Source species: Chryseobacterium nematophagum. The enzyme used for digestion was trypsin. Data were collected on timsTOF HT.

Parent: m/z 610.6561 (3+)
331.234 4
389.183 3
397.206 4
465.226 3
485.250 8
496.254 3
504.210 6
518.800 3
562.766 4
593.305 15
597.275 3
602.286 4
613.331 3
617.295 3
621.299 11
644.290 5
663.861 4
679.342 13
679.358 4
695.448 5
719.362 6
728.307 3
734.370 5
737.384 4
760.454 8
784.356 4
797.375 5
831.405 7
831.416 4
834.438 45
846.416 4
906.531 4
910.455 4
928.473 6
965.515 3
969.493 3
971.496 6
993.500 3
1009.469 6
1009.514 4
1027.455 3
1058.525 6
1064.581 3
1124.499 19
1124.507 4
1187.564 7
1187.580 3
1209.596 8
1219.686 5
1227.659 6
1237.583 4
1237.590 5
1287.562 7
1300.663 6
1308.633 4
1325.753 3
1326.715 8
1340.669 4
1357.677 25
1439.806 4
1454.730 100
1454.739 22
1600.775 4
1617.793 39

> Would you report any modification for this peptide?
Negative.

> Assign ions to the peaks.
331.23,y3
389.18,int(PQY)
397.21,int(PGLE)
504.21,int(PQYD)
617.30,int(PQYDL)
621.30,int(PGLESH)
679.34,y12 2+
737.38,y6
834.44,y7
971.50,y8
1058.53,y9
1187.56,y10
1300.66,y11
1357.68,y12
1454.73,y13
1600.78,y14-NH3
1617.79,y14

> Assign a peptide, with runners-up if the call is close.
VIYPGLESHPQYDLAK (confidence 0.99)

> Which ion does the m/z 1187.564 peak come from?
That's y10 at m/z 1187.564, in other words the last 10 residues (ESHPQYDLAK), charge 1+.

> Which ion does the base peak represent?
What appears at m/z 1454.730 is y13, namely the last 13 residues (PGLESHPQYDLAK), charge 1+.

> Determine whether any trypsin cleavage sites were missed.
No site was missed.

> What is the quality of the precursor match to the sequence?
The calculated m/z is 610.6526, so the error is +5.7 ppm.